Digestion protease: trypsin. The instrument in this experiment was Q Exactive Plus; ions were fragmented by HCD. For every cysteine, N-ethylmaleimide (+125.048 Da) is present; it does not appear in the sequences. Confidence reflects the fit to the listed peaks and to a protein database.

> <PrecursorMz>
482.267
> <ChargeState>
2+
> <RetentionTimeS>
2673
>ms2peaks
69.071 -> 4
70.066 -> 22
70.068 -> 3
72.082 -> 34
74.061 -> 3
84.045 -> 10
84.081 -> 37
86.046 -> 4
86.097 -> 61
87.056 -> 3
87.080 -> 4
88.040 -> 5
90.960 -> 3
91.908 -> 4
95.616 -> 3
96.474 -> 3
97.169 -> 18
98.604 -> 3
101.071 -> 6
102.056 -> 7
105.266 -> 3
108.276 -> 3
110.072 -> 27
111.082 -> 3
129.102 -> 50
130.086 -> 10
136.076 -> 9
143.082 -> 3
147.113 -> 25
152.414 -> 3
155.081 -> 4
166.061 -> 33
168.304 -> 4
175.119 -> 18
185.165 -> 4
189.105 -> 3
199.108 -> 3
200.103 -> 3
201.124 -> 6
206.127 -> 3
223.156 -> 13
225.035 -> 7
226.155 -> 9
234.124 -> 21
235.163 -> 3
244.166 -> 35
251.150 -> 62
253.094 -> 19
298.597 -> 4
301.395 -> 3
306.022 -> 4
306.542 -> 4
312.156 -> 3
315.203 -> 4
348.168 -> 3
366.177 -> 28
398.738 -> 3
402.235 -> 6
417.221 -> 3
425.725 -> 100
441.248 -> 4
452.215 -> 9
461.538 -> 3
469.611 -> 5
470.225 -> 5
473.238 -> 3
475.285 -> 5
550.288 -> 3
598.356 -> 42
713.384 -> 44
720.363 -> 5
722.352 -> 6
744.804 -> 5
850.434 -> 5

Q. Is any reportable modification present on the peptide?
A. No.

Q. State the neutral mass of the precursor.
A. With 1.00728 as the proton mass, (m/z − 1.00728) × 2 = 962.519 Da.

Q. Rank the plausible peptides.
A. IHDPVSAPK, 0.99

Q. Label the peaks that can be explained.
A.
425.725 → y8++
251.150 → b2
86.097 → immonium L/I
129.102 → y1-H2O
713.384 → y7
598.356 → y6
84.081 → immonium K-NH3
244.166 → y2
72.082 → immonium V
366.177 → b3
110.072 → immonium H
147.113 → y1
70.066 → immonium P
253.094 → internal HD
223.156 → a2
130.086 → y1-NH3
226.155 → y2-H2O
402.235 → y4
720.363 → b7
88.040 → immonium D
315.203 → y3
348.168 → b3-H2O
312.156 → internal DPV